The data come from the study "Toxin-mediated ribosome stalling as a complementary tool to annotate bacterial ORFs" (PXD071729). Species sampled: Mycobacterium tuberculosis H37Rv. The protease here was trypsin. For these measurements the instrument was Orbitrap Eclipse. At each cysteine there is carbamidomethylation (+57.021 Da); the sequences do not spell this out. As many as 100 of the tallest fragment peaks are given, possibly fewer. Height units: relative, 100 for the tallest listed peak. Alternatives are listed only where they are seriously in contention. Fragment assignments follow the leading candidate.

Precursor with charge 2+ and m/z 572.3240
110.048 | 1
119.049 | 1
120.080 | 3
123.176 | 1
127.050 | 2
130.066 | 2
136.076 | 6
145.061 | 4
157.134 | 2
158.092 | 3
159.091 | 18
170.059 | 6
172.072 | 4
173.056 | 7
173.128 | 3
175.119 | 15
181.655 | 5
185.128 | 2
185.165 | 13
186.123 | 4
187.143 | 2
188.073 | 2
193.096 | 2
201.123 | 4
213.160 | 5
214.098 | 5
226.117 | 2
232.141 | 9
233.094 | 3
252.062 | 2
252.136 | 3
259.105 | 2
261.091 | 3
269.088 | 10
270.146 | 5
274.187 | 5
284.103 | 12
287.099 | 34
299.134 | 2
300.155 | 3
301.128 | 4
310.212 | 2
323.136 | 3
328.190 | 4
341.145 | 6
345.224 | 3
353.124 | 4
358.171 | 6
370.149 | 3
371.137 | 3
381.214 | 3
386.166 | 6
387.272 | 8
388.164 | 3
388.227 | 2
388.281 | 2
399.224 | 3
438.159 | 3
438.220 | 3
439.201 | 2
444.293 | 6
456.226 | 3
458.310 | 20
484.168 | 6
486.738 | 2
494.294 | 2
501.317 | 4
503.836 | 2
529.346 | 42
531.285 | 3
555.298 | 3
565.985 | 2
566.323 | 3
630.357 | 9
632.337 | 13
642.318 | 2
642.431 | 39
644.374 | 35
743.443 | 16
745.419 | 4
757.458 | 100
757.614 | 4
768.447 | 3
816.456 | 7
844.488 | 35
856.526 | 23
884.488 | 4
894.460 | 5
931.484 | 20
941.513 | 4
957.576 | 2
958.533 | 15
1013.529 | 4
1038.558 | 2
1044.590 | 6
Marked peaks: y1 +R at 175.119, y2 +G at 232.141, y5 +ALD at 531.285, y6 +T at 632.337, y7 +L at 745.419, y8 +A at 816.456, y9 +D at 931.484, b2 +VL at 213.160, b3 +D at 328.190, b4 +A at 399.224, y1-NH3 at 158.092, b4-H2O at 381.214, b5-H2O at 494.294, a2 at 185.165
Peptide matches:
1) VLDALTALDGR (0.90)
Chemical formula: C49H86N14O17
Calculated mass: 1142.6295 Da
Mass error: +3.4 ppm
Explained intensity: 14%
Bonds covered: 7 of 10
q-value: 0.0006
Source protein: Ribonuclease E (rne, P71905)
Position in protein: 39-49
Order taken from the database: V1-L2, A7-D9
Likely interfering peptide: DGNVDLAALVR, 2+, precursor 571.81. Ions: b2 at 173.056, y2 at 274.187, b3 at 287.099, b4 at 386.166, y3 at 387.272, y4 at 458.310, y5 at 529.346, y6 at 642.431, y7 at 757.458, y8 at 856.526